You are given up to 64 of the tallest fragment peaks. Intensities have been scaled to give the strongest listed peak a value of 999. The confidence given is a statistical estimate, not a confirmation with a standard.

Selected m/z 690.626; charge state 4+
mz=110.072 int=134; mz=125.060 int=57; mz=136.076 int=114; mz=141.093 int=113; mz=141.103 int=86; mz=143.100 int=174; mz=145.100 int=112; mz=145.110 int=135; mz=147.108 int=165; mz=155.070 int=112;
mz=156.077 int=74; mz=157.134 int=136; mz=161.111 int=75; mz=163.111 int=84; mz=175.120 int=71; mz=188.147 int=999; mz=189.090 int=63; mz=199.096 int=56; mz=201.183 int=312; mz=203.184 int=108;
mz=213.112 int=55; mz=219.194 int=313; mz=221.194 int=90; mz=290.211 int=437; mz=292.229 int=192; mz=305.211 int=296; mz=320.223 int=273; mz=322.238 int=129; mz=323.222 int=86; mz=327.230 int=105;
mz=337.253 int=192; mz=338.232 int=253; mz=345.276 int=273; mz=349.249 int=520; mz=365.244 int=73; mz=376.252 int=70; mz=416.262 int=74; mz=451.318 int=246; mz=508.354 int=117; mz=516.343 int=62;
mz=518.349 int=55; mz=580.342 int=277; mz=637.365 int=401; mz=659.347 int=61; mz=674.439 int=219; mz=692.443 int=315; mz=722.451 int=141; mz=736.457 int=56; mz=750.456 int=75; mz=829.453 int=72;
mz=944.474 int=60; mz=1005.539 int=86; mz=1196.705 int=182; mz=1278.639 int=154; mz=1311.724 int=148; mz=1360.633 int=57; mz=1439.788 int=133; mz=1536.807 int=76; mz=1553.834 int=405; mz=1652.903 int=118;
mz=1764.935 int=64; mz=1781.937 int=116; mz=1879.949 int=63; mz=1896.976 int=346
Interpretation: M(+15.99)K(+304.21)GLIDEVNQDFTNRINK(+304.21)
Probability correct: 99%
Runners-up: none
Molecular formula: C105[13C]14H199N33[15N]2O37S
Bond coverage: 11 of 17
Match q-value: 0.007
Source protein: Fibrinogen alpha chain (FGA, P02671)
Residues: 70-87
Taxon: Homo sapiens
Observed mass: 2758.475 Da
Residues whose order the peaks leave open: M1-K2, F12-N17
Fragment annotation: cleaved tag at 305.211 | y1 at 451.318 | b2-CH4SO at 516.343 | b2 at 580.342 | b3 at 637.365 | a4 at 722.451 | b4 at 750.456 | y14^2 at 1005.539 | y7 at 1196.705 | y8 at 1311.724 | y9 at 1439.788 | y10-NH3 at 1536.807 | y10 at 1553.834 | y11 at 1652.903 | y12-NH3 at 1764.935 | y12 at 1781.937 | y13-NH3 at 1879.949 | y13 at 1896.976

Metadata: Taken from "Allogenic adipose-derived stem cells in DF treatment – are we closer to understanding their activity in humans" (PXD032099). The origin of the sample is Homo sapiens. Proteins were subjected to digestion with trypsin. Acquisition was done on Q Exactive. These are deconvoluted peaks, so an ion of higher charge, the precursor included, can appear at its 1+ m/z.